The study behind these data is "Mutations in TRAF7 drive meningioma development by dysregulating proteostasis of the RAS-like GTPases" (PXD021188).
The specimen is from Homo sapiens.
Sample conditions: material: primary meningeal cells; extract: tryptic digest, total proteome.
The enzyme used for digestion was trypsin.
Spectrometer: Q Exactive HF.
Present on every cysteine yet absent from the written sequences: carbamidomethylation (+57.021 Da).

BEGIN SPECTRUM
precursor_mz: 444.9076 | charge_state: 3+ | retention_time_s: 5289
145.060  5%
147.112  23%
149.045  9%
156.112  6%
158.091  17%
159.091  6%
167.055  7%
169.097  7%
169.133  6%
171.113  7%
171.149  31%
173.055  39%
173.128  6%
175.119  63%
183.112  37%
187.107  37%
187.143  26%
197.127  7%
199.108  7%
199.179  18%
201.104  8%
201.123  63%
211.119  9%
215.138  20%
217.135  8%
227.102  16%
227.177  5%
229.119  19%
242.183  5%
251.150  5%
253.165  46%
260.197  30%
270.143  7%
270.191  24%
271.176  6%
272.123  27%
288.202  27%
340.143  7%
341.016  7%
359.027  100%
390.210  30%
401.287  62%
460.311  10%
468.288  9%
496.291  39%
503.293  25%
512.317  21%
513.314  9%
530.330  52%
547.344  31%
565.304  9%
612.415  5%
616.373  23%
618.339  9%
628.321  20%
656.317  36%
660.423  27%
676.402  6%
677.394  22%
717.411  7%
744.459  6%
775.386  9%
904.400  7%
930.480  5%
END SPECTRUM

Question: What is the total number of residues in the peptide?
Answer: The peptide is 10 residues long.

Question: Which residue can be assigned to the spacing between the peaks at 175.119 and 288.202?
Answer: Gap 113.083: leucine or isoleucine (L/I), residue mass 113.084.

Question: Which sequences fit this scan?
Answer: IRPECFELLR
Confidence: 99%

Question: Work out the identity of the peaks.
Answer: y1-NH3 at 158.09 | y1 at 175.12 | b2-NH3 at 253.17 | b2 at 270.19 | y2-NH3 at 271.18 | y2 at 288.20 | y3 at 401.29 | b4 at 496.29 | y4-H2O at 512.32 | y4 at 530.33 | a5 at 628.32 | b5 at 656.32 | y5 at 677.39

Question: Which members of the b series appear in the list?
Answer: b2, b4 and b5.

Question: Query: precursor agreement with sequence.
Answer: The calculated m/z is 444.9079, so the error is -0.8 ppm.

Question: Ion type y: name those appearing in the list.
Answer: y1, y2, y3, y4 and y5.

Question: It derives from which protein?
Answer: Ribosomal protein S6 kinase beta-1 (RPS6KB1, P23443), residues 86 to 95.